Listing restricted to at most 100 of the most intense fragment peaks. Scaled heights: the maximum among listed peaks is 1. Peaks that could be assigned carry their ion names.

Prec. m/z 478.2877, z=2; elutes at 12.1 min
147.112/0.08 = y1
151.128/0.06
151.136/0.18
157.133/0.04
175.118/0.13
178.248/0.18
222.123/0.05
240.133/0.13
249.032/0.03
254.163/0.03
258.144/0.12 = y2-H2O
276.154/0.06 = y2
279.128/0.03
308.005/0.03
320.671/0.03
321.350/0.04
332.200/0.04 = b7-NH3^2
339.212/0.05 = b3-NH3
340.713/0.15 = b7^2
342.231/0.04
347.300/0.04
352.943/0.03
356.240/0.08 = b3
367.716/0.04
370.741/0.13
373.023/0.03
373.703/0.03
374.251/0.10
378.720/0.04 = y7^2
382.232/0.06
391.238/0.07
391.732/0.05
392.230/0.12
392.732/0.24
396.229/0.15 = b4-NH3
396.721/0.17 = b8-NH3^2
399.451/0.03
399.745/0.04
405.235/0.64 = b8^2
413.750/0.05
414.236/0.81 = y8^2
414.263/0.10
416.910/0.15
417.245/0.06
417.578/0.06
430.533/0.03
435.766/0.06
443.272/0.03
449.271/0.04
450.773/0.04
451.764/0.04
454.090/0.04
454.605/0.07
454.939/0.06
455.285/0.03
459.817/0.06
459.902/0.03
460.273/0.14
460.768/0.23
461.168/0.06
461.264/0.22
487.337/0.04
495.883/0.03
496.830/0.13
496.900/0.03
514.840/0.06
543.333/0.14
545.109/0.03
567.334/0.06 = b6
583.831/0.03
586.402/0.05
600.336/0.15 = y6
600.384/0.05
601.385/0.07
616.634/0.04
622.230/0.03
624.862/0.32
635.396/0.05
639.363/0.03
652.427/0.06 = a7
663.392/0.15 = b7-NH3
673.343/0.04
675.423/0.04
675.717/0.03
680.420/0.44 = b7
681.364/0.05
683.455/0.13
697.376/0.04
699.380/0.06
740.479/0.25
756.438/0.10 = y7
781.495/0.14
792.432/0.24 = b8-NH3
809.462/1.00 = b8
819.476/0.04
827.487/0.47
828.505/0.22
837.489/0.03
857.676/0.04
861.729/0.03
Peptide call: KARGPGLEK
Estimated confidence: near certain, 99%
Could also be: none
Mods: none; Chemical formula: C41H74N14O12; Calculated mass: 954.5611 Da; Error: -0.2 ppm; Intensity explained: 42%; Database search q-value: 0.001; Protein: Filamin-A (FLNA, P21333); Species: Homo sapiens; Observed mass: 954.561 Da

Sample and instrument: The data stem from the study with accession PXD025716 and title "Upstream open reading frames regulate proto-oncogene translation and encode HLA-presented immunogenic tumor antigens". Species sampled: Homo sapiens. HLA class I immunoaffinity purification with pan-HLA antibody W6/32 from CD34-enriched progenitor cells; peptides separated on 25 cm PepMap nano-LC column, 90 min gradient, Orbitrap Fusion Lumos, data-dependent top-speed CID, m/z 400–650. Conditions of this sample: material: CD34-enriched hematopoietic progenitor cells from mobilized blood; clinical group: benign (no hematological malignancy); extract: HLA class I peptides (W6/32 immunoaffinity); method: nano-LC-MS/MS, Orbitrap Fusion Lumos, CID, positive. The peptides were analyzed without enzymatic digestion. Fragmentation method: CID.